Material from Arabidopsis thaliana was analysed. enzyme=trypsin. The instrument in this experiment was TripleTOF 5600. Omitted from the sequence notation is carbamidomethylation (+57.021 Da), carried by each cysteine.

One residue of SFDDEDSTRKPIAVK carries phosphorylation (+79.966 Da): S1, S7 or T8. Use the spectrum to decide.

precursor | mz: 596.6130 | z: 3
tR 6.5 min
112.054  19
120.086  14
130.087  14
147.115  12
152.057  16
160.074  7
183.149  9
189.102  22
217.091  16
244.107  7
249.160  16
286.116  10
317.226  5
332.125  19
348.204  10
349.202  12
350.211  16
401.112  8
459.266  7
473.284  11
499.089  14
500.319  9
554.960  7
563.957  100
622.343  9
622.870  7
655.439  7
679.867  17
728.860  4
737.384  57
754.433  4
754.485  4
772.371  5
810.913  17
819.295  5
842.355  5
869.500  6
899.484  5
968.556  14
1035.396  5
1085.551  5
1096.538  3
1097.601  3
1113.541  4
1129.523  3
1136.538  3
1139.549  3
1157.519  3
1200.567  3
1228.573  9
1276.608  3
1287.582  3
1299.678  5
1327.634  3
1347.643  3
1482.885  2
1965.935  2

Ion(s) y12^2 at 679.867, y13^2 at 737.384 and y14^2 at 810.913: match for S1, no match for S7. Agreement with y12^2 at 679.867, y13^2 at 737.384 and y14^2 at 810.913 is found for S1 but not for T8. S[+79.9663]FDDEDSTRKPIAVK, modified at S1.

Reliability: 99%
Assigned peaks: 130.087 [y1-NH3], 147.115 [y1], 332.125 [b3-H3PO4], 473.284 [int(STRK)], 500.319 [y9^2], 563.957 [precursor-H3PO4^3], 622.343 [y11^2], 655.439 [y6], 679.867 [y12^2], 728.860 [y13-NH3^2], 737.384 [y13^2], 772.371 [b14-H3PO4^2], 810.913 [y14^2], 1035.396 [b9-H3PO4]